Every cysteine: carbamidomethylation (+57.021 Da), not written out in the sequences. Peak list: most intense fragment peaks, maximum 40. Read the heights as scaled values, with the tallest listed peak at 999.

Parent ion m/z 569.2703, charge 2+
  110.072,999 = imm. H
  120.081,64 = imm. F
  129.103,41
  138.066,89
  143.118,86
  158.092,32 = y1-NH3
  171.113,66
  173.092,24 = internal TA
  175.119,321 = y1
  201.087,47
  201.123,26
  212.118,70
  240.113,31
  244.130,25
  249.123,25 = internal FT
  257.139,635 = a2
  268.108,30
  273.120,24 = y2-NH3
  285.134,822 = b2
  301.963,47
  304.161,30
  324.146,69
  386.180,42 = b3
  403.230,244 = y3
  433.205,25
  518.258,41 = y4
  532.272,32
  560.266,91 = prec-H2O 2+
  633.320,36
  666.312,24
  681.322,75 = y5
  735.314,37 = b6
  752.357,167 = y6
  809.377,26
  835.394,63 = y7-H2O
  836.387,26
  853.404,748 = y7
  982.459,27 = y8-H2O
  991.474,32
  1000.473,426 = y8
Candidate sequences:
- HFTAYDLDR, probability 99%
Molecular formula: C51H72N14O16; Calculated monoisotopic mass: 1136.5251 Da; Error: +0.9 ppm; Intensity explained: 85%; Backbone bonds with an ion: 7 of 8; Precursor neutral mass: 1136.526 Da; Residues whose order the peaks leave open: L7-D8

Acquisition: This sample is of Arabidopsis thaliana origin. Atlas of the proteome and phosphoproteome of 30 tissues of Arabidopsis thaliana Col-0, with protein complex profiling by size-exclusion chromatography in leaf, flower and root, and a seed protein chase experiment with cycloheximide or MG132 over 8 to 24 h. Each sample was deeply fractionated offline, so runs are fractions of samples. Sample details: strain: Columbia-0; genotype: wild type. Peptides were generated by digestion with trypsin. Note that the data were acquired on Q Exactive HF with HCD fragmentation.